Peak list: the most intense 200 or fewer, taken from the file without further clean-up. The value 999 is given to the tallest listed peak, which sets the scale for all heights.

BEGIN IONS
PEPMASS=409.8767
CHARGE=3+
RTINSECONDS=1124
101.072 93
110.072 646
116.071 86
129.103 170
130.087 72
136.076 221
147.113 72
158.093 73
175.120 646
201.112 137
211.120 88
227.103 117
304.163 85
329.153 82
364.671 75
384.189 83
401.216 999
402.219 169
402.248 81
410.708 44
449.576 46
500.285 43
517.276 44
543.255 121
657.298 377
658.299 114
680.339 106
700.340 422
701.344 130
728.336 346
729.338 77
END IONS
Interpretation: (+57.02)-AREENAVPER
How sure: 0.50
Competing matches: ARE(+57.02)ENAVPER (confidence 0.10); AREE(+57.02)NAVPER (confidence 0.10); another sequence or form (confidence 0.30)
Same sequence; the site is what is uncertain.
What each peak is (first sequence):
* 101.072 = a1
* 158.093 = y1-NH3
* 175.120 = y1
* 201.112 = y3++
* 227.103 = internal-PE
* 304.163 = y2
* 329.153 = b5++
* 364.671 = b6++
* 384.189 = y3-NH3
* 401.216 = y3
* 402.219 = y3 isotope
* 500.285 = y4
* 543.255 = b4
* 657.298 = b5
* 658.299 = b5 isotope
* 700.340 = a6
* 701.344 = a6 isotope
* 728.336 = b6
* 729.338 = b6 isotope

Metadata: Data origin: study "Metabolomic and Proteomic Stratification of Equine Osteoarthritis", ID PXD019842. The biological source of the sample is Equus caballus. Conditions of this sample: material: synovial fluid; extract: ProteoMiner depleted. Protein digestion was performed with trypsin. The data come from Q Exactive.